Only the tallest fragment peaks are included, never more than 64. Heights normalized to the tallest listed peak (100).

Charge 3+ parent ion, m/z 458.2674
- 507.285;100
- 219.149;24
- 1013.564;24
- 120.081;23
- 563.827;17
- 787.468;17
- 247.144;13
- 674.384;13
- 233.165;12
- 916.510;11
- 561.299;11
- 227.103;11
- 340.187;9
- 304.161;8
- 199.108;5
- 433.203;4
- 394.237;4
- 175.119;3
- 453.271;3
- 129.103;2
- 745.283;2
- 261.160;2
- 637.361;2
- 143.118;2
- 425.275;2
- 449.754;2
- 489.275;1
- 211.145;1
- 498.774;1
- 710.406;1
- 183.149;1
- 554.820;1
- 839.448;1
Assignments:
120.08  Imm-F
175.12  y1
183.15  internal IP-CO
199.11  internal PE-CO
211.15  internal IP
219.15  a2
227.10  internal PE
233.17  internal FI-CO
247.14  b2
261.16  internal FI
304.16  y2
340.19  internal IPE
394.24  y6^2
433.20  y3
449.75  y7-H2O^2
453.27  internal IPEL
498.77  y8-NH3^2
507.29  y8^2
554.82  y9-H2O^2
561.30  y4
563.83  y9^2
637.36  y10^2
674.38  y5
710.41  internal PELLKE
787.47  y6
916.51  y7
1013.56  y8
Peptide matches:
- VFIPELLKEER - 0.99
Modifications: none; Theoretical neutral mass: 1371.7762 Da; Matched intensity: 97%; Source protein: Glycosyl transferase family 8 (Amuc_0753, B2UQ54); Location: 97-107; Taxon: Akkermansia muciniphila; Neutral mass: 1371.780 Da

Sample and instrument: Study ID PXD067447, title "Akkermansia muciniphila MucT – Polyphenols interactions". In terms of species, the sample is from Akkermansia muciniphila ATCC BAA-835. Sample details: strain: MucT (ATCC BAA-835); material: cells; medium: basal medium; treatment: vehicle control; time: 21 h. The enzyme used for digestion was trypsin. Tandem mass spectra were obtained on Orbitrap Exploris 480 by means of HCD fragmentation.